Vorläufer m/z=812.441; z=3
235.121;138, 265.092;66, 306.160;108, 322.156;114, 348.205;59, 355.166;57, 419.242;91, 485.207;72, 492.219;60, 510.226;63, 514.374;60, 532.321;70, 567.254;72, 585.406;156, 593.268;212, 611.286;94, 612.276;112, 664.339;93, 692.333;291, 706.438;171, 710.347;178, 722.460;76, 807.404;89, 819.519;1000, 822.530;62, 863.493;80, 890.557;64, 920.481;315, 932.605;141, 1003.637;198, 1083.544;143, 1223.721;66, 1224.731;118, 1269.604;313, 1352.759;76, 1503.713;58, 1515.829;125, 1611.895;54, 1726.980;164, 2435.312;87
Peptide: DGVTHTVPIYEGYALPHAILRL (confidence 0.99)
PTMs: none
Formula: C113H175N29O31
Calculated monoisotopic mass: 2434.3009 Da
Intensity explained: 77%
Cleavages seen: 14 of 21
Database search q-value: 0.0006
Precursor neutral mass: 2434.301 Da
Marked peaks:
235.121: int(PH)
355.166: b4-H2O+
419.242: int(ALPH)
492.219: b5-H2O+
510.226: b5+
514.374: y4+
532.321: int(PHAIL)
585.406: y5+
593.268: b6-H2O+
611.286: b6+
692.333: b7-H2O+
710.347: b7+
722.460: y6+
807.404: b8+
819.519: y7+
863.493: y15++
920.481: b9+
932.605: y8+
1003.637: y9+
1083.544: b10+
1223.721: y11+
1269.604: b12+
1352.759: y12+
1503.713: b14+
1515.829: y13+
1611.895: y14-NH3+
2435.312: prec+

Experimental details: The sample: organism: adeno-associated virus (recombinant vector); strain: AAV serotype 5; material: purified recombinant AAV vector preparation. The protease here was Asp-N. Run on timsTOF fleX MALDI-2.